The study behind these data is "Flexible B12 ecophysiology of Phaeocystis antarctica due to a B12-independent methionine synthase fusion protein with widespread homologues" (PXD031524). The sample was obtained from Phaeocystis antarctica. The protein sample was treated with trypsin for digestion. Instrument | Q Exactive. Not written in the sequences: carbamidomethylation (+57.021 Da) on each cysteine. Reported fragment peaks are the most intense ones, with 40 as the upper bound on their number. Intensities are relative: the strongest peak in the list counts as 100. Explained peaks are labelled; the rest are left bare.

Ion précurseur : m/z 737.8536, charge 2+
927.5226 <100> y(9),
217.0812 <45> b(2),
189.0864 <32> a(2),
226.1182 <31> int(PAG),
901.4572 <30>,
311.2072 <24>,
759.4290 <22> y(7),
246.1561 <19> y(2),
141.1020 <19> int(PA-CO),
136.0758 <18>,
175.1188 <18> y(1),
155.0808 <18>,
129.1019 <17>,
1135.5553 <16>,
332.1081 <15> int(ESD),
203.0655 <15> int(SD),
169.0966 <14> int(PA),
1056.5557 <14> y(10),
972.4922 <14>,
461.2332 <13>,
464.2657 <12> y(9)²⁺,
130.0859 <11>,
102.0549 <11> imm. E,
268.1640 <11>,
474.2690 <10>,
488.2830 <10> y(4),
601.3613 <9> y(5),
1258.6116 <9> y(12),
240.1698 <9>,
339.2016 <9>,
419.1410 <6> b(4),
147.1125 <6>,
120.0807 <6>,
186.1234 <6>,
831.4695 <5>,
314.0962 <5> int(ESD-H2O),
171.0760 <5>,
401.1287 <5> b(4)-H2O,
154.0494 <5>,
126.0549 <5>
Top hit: SESDEPAGTILEAR
Confidence: fairly high
Mods: none | Monoisotopic mass: 1473.6947 Da | Precursor error: -1.4 ppm | Cleavages seen: 8 of 13 | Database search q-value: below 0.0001 | Taxon: Phaeocystis antarctica | Residues the ladder does not order: S1-E2, S3-D4, P6-A7, G8-T9, L11-E12